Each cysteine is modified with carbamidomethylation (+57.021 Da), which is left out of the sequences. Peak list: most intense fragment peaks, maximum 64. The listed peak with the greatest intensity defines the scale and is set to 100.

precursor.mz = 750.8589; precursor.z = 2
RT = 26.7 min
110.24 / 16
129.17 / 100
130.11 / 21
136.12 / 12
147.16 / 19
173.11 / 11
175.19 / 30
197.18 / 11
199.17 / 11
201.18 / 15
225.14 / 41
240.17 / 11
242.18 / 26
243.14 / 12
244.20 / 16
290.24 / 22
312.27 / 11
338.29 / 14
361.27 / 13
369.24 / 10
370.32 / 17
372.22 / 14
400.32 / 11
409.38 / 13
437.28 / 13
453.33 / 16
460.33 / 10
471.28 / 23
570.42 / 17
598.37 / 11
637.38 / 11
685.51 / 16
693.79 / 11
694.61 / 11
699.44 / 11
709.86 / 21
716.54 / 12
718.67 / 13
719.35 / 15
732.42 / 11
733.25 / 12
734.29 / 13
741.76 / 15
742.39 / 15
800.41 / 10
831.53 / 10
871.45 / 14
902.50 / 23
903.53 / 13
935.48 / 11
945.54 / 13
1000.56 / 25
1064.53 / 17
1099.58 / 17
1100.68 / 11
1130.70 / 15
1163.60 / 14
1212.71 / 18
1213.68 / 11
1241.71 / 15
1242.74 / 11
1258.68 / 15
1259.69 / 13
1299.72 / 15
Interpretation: HSLVEADVAAM[+15.9949]ADR, 0.99
PTMs: oxidation on M11; Molecular formula: C61H101N19O23S; Mass error: -0.4 ppm; Bond coverage: 8 of 13; Measured neutral mass: 1499.703 Da
Fragment matches: [(175.19, "y1"), (290.24, "y2"), (361.27, "y3"), (935.48, "y9"), (1064.53, "y10"), (1163.60, "y11"), (225.14, "b2"), (338.29, "b3"), (437.28, "b4"), (637.38, "b6"), (732.42, "y7-NH3"), (1258.68, "y12-H2O"), (197.18, "a2"), (409.38, "a4"), (741.76, "p-H2O^2"), (1259.69, "y12-H2O iso1")]

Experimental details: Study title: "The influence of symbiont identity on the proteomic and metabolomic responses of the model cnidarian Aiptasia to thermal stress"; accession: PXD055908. The sample under study is from Exaiptasia diaphana. Sample details: material: host tissue fraction (symbionts removed). The sample was digested using trypsin. Note that the data were acquired on Orbitrap Fusion Lumos with HCD fragmentation. Expect fragment mass errors of up to 0.5 m/z.